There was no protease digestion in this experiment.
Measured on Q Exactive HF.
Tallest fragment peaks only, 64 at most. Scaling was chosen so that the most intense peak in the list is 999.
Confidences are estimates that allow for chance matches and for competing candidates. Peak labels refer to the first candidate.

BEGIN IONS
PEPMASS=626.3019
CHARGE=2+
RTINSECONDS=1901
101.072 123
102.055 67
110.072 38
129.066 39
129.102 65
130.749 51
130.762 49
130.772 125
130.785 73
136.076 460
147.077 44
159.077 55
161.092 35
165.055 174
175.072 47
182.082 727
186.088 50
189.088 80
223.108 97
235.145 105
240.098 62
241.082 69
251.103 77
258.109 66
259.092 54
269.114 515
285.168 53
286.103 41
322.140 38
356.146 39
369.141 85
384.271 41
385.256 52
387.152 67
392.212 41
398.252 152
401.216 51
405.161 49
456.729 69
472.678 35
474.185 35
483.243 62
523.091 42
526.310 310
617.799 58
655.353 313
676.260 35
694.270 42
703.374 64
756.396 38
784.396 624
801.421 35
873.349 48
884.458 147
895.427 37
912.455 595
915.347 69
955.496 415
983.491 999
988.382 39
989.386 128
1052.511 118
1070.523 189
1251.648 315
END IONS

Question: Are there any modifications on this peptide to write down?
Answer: No.

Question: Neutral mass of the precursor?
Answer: The calculation (m/z − 1.00728) × 2 returns 1250.589 Da.

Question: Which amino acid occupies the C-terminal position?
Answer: Tyrosine (Y).

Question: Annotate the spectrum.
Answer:
182.08 y1
269.11 y2
285.17 b2
398.25 b3
526.31 b4
655.35 b5
784.40 b6
912.46 b7
456.73 b7++
983.49 b8
1070.52 b9
251.10 y2-H2O
322.14 y3-H2O
895.43 b7-NH3
483.24 b8-H2O++
1052.51 b9-H2O
756.40 a6
884.46 a7
955.50 a8
159.08 internal AS
240.10 internal QE-H2O
241.08 internal EE-H2O
258.11 internal QE
259.09 internal EE
369.14 internal QEE-H2O
387.15 internal QEE
101.07 immonium Q
102.06 immonium E
136.08 immonium Y

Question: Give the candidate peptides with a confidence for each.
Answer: RQLQEEQASY (0.99)